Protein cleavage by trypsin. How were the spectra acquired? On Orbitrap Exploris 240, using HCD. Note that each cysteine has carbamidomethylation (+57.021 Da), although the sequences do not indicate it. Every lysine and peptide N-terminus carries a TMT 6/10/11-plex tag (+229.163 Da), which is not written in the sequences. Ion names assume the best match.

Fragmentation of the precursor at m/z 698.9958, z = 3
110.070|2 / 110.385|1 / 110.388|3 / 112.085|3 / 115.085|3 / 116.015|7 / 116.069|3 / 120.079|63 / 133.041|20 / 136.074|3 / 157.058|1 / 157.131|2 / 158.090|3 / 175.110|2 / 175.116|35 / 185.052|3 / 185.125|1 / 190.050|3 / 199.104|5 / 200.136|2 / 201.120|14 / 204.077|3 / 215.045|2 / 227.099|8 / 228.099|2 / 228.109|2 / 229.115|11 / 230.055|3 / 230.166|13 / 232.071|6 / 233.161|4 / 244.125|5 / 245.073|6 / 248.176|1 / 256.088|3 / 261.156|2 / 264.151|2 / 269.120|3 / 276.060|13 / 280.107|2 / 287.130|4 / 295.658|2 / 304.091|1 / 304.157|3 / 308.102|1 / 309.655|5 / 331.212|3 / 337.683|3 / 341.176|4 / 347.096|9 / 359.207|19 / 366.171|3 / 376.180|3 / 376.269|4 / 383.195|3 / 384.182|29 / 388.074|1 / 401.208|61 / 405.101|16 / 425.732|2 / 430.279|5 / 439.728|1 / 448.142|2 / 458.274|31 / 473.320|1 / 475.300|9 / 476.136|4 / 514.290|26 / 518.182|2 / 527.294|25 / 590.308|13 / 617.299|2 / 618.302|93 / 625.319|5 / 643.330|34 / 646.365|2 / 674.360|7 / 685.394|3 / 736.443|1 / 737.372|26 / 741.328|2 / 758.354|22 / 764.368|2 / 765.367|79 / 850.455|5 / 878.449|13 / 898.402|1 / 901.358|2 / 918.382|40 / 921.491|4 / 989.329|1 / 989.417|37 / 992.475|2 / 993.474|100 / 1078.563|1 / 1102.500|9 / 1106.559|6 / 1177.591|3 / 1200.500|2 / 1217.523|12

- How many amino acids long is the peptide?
  A total of 15 residues.

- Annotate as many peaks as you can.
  {"y1 +R": 175.116, "y2 +E": 304.157, "y3 +P": 401.208, "y4 +I": 514.290, "y5 +E": 643.330, "y6 +D": 758.354, "y7 +C": 918.382, "y8 +A": 989.417, "y9 +I": 1102.500, "y10 +D": 1217.523, "b1 +E": 359.207, "b2 +V": 458.274, "b3 +C": 618.302, "b4 +F": 765.367, "b5 +I": 878.449, "b6 +D": 993.474, "b7 +I": 1106.559, "b8 +A": 1177.591, "y1-NH3": 158.090, "y2-NH3": 287.130, "y3-H2O": 383.195, "y3-NH3": 384.182, "y5-H2O": 625.319, "y6-NH3": 741.328, "y7-NH3": 901.358, "y10-NH3": 1200.500, "a1": 331.212, "a2": 430.279, "a3": 590.308, "a4": 737.372, "a5": 850.455, "a7": 1078.563, "internal IA-CO": 157.131, "internal IA": 185.125, "internal PE-CO": 199.104, "internal ID-CO": 201.120, "internal AC-CO": 204.077, "internal PE": 227.099, "internal ID": 229.115, "internal AC": 232.071, "internal FI-CO": 233.161, "internal DE": 245.073, "internal FI": 261.156, "internal CD": 276.060, "internal CF-CO": 280.107, "internal CF": 308.102, "internal ACD": 347.096, "internal FID": 376.180, "internal CDE": 405.101, "internal ACDE": 476.136, "internal CDEI": 518.182, "immonium R-NH3": 112.085, "immonium F": 120.079, "immonium C(cam)": 133.041, "tag ion": 230.166}

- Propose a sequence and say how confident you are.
  EVCFIDIACDEIPER
Assignment confidence: almost certain, 99%
Alternative assignments: n/a